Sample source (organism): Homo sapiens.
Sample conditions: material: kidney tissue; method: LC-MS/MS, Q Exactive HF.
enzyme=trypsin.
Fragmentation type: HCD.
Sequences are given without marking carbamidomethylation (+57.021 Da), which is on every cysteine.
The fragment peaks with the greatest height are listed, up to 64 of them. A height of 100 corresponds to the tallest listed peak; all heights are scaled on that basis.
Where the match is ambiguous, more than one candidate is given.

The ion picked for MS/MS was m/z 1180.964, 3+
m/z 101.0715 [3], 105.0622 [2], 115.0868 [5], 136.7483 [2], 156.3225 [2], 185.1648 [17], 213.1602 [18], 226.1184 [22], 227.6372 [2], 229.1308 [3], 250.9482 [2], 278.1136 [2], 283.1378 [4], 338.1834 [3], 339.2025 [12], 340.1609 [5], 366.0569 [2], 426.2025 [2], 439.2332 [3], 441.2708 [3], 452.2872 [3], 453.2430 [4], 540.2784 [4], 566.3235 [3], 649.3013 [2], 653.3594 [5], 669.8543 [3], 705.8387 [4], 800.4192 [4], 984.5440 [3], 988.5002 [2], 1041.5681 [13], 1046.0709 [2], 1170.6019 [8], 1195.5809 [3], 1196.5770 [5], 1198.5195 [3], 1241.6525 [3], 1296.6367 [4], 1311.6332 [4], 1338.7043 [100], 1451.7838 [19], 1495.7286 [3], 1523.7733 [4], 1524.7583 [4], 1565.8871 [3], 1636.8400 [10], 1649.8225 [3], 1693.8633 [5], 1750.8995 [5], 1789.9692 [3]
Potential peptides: {"VLLDPDGREEATGGLLGGPQLLPAEGALFLTTYR selected as M+1": 0.90}
PTMs: none | Molecular formula: C159H255N41O50 | Calculated monoisotopic mass: 3538.8671 Da | Explained intensity: 85%
Interpreted peaks:
| m/z | ion |
|---|---|
| 1338.70 | y12 |
| 226.12 | internal PQ |
| 1451.78 | y13 |
| 213.16 | b2 |
| 185.16 | a2 |
| 1041.57 | y9 |
| 339.20 | internal PQL |
| 1636.84 | b16 |
| 1170.60 | y10 |
| 340.16 | internal GGPQ |
| 1750.90 | b18 |
| 653.36 | b6 |
| 1693.86 | b17 |
| 1196.58 | b11 isotope |
| 705.84 | b14++ |
| 283.14 | internal GPQ |
| 800.42 | y6 |
| 1296.64 | b12 |
| 540.28 | y4 |
| 1523.77 | b15 |
| 669.85 | y12++ |
| 338.18 | y2 |
| 101.07 | imm. Q |
| 1195.58 | b11 |
| 1241.65 | y11 |
| 452.29 | internal PQLL |
| 984.54 | y8 |
| 439.23 | y3 |
| 441.27 | b4 |
| 1789.97 | y16 |
| 988.50 | b20++ |